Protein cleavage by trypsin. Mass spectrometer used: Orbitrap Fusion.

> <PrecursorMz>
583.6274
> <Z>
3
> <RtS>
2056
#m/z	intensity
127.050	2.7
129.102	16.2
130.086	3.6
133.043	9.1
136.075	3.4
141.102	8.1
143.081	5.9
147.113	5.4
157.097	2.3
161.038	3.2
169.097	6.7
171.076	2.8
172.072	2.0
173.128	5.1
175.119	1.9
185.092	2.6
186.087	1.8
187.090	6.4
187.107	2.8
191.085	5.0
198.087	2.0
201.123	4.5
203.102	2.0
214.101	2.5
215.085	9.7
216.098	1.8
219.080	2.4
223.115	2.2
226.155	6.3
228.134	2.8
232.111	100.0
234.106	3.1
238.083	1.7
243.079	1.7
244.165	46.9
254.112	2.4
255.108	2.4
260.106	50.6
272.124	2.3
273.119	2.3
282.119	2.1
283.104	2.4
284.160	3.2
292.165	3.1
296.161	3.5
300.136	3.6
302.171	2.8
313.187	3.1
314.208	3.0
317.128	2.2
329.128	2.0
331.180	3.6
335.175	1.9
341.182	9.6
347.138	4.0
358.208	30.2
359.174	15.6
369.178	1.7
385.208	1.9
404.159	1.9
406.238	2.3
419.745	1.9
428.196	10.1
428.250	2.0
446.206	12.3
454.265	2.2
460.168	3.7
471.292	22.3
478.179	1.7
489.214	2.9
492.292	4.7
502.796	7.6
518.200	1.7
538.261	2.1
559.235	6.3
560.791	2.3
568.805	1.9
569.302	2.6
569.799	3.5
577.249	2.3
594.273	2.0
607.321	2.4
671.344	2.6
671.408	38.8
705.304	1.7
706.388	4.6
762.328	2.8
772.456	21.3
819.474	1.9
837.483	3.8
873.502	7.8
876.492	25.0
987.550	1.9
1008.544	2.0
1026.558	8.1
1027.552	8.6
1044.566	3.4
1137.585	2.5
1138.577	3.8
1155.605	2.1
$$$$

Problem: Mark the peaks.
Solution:
y_1 +K 147.113
y_2 +P 244.165
y_3 +N 358.208
y_4 +I 471.292
y_6 +SI 671.408
y_7 +T 772.456
y_8 +T 873.502
y_9 +N 987.550
y_10 +G 1044.566
b_2 +C(cam)V 260.106
b_3 +V 359.174
b_4 +S 446.206
b_5 +M 577.249
b_6 +Q 705.304
b_7 +G 762.328
y_1-H2O 129.102
y_1-NH3 130.086
y_2-H2O 226.155
y_3-NH3 341.182
y_4-NH3 454.265
y_8-H2O^2+ 428.250
y_10-H2O 1026.558
y_11-NH3 1155.605
b_4-H2O 428.196
b_5-H2O 559.235
a_1 133.043
a_2 232.111
a_3 331.180
int VS-H2O 169.097
int GN 172.072
int SI-CO 173.128
int TT-H2O 185.092
int QG 186.087
int VS 187.107
int SM-CO 191.085
int NT-H2O 198.087
int SI 201.123
int TT 203.102
int NT 216.098
int SM 219.080
int IN 228.134
int GNT-H2O 255.108
int GNT 273.119
int TSI-H2O 284.160
int TSI 302.171
int SII 314.208
int MQG 317.128
int SMQ-H2O 329.128
int SMQ 347.138
int SMQG 404.159
y_10-H2O 13C 1027.552

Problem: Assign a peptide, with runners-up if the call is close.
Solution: {"C(cam)VVSMQGNTTSIINPK": 0.99}

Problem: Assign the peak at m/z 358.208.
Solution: Assignment for m/z 358.208: y_3, i.e. the last 3 residues (NPK), charge 1+.